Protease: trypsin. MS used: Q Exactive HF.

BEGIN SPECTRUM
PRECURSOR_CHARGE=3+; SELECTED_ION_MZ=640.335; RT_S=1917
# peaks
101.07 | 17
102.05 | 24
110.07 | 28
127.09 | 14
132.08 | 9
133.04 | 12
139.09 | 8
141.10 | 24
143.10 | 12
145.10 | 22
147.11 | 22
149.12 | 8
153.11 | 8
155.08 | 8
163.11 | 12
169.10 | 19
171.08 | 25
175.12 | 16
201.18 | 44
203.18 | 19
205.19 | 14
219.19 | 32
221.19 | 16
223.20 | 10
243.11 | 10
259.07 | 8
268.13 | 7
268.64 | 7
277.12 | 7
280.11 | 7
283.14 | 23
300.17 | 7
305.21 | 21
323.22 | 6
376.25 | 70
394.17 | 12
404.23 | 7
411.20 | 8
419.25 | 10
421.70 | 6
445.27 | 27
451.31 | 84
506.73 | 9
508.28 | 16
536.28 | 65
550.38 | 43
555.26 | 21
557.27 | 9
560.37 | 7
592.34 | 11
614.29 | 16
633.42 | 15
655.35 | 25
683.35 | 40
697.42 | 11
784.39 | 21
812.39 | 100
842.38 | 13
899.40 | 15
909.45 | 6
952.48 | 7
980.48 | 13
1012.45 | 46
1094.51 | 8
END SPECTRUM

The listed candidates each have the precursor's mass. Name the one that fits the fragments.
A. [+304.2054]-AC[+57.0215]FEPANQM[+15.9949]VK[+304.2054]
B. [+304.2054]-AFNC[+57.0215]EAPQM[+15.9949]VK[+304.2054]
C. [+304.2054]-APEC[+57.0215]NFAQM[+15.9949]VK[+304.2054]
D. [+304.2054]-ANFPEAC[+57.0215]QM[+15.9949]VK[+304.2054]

Choose A, [+304.2054]-AC[+57.0215]FEPANQM[+15.9949]VK[+304.2054].

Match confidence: high
Assignments:
- immonium Q, 101.07
- immonium E, 102.05
- immonium C(cam), 133.04
- internal PAN, 283.14
- b1, 376.25
- y1, 451.31
- a2, 508.28
- b2, 536.28
- y2, 550.38
- y3-64, 633.42
- a3, 655.35
- b3, 683.35
- y3, 697.42
- a4, 784.39
- b4, 812.39
- b5, 909.45
- a6, 952.48
- b6, 980.48
- b7, 1094.51